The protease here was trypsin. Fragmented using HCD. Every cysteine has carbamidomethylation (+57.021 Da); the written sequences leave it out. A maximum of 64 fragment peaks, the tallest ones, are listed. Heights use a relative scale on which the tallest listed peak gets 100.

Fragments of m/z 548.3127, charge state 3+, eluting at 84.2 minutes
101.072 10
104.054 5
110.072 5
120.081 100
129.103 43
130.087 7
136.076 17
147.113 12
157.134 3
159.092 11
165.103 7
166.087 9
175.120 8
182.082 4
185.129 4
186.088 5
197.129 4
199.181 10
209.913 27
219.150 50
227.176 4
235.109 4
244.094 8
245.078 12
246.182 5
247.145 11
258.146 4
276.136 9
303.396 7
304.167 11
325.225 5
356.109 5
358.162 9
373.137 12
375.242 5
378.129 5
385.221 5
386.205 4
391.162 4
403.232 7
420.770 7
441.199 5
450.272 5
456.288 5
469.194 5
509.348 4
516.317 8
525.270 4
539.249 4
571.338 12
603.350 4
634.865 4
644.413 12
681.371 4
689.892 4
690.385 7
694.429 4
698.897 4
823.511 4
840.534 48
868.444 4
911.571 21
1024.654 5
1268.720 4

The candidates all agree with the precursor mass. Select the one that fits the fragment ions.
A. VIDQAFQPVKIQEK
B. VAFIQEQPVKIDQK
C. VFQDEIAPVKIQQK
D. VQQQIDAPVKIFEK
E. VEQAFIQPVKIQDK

Best fit: C

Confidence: 99%
Fragment assignments:
147.113	y1
403.232	y3
516.317	y4
644.413	y5
840.534	y7
420.770	y7 2+
911.571	y8
456.288	y8 2+
1024.654	y9
1268.720	y11
634.865	y11 2+
698.897	y12 2+
247.145	b2
129.103	y1-H2O
130.087	y1-NH3
258.146	y2-NH3
385.221	y3-H2O
386.205	y3-NH3
823.511	y7-NH3
689.892	y12-H2O 2+
690.385	y12-NH3 2+
219.150	a2
157.134	internal IA-CO
185.129	internal IA
197.129	internal PV
244.094	internal QD
245.078	internal DE
276.136	internal FQ
325.225	internal PVK
358.162	internal DEI
373.137	internal QDE
391.162	internal FQD
694.429	internal PVKIQQ
101.072	immonium Q
120.081	immonium F